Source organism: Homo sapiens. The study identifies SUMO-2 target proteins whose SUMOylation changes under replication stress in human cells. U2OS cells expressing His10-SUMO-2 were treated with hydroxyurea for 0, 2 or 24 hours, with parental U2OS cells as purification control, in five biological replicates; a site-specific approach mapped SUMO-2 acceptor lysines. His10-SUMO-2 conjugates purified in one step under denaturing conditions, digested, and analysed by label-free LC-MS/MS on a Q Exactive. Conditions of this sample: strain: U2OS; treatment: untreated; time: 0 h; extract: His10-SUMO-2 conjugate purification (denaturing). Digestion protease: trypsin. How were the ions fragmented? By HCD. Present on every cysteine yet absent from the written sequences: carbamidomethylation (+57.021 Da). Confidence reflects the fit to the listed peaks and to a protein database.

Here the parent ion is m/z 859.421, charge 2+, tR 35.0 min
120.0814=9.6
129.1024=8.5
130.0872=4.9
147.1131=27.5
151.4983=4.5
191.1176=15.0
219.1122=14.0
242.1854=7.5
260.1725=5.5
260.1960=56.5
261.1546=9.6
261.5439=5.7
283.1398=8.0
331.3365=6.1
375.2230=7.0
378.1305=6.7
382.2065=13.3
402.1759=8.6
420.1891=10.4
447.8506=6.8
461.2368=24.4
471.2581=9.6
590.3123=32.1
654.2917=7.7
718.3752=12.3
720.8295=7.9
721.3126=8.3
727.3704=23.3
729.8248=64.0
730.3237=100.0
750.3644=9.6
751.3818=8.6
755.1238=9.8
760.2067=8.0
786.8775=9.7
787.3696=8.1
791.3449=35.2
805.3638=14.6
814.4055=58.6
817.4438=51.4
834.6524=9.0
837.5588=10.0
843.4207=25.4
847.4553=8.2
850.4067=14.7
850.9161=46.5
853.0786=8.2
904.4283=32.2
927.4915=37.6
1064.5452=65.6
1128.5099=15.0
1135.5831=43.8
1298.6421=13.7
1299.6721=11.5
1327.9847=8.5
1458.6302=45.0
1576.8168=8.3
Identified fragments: 147.1131 [y1 +K], 260.1960 [y2 +I], 375.2230 [y3 +D], 590.3123 [y5 +SQ], 727.3704 [y6 +H], 814.4055 [y7 +S], 927.4915 [y8 +L], 1064.5452 [y9 +H], 1135.5831 [y10 +A], 1298.6421 [y11 +Y], 750.3644 [y13²⁺ +NS], 219.1122 [b2 +AF], 420.1891 [b4 +NS], 654.2917 [b6 +YA], 791.3449 [b7 +H], 904.4283 [b8 +L], 1128.5099 [b10 +SH], 1458.6302 [b13 +SQD], 729.8248 [b13²⁺], 129.1024 [y1-H2O], 130.0872 [y1-NH3], 242.1854 [y2-H2O], 402.1759 [b4-H2O], 721.3126 [b13-NH3²⁺], 191.1176 [a2], 850.4067 [parent-H2O²⁺], 120.0814 [F immonium], 730.3237 [b13²⁺ 13C]
Best candidate: AFNSYAHLSHSQDIK
Conf.: confident, 99%
Modifications: none
Formula: C76H112N22O24
Theoretical neutral mass: 1716.8220 Da
Explained intensity: 68%
Bonds covered: 11 of 14
From protein: Transcription factor 20 (TCF20, Q9UGU0)
Residues: 1295-1309
Taxon: Homo sapiens
Precursor neutral mass: 1716.827 Da
Residues whose order the peaks leave open: A1-F2, N3-S4, S11-Q12